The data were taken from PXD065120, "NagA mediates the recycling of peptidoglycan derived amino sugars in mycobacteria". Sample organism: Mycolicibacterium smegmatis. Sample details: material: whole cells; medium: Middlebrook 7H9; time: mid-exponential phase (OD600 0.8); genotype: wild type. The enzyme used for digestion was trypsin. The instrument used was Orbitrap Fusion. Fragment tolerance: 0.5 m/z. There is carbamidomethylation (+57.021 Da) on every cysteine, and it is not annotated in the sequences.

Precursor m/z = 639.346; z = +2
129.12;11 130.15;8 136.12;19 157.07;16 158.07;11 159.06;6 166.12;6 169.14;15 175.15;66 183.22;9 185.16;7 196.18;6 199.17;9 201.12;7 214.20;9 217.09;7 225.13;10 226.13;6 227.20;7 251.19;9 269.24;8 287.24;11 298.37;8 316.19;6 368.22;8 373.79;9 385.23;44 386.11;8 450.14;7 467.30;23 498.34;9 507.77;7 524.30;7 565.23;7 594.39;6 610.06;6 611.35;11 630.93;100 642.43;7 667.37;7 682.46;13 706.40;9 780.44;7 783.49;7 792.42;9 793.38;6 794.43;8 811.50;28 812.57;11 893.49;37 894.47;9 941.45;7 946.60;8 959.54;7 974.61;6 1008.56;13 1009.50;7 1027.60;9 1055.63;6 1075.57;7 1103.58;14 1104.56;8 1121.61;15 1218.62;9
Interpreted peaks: 175.15: y1, 467.30: y3, 667.37: y5, 780.44: y6, 893.49: y7, 1008.56: y8, 1121.61: y9, 385.23: b3, 498.34: b4, 611.35: b5, 682.46: b6, 811.50: b7, 974.61: b8, 1103.58: b9, 157.07: y1-H2O, 287.24: y2-NH3, 450.14: y3-NH3, 368.22: b3-NH3, 594.39: b5-NH3, 794.43: b7-NH3, 129.12: a1, 783.49: a7, 946.60: a8, 1075.57: a9, 136.12: imm(Y), 386.11: b3 iso1, 812.57: b7 iso1, 894.47: y7 iso1, 1009.50: y8 iso1
Ranking:
1. RIDILAEYER, confident, 99%
Chemical formula: C56H92N16O18 | Explained intensity: 54% | Backbone bonds with an ion: 9 of 9 | Observed mass: 1276.677 Da | Residues whose order the peaks leave open: none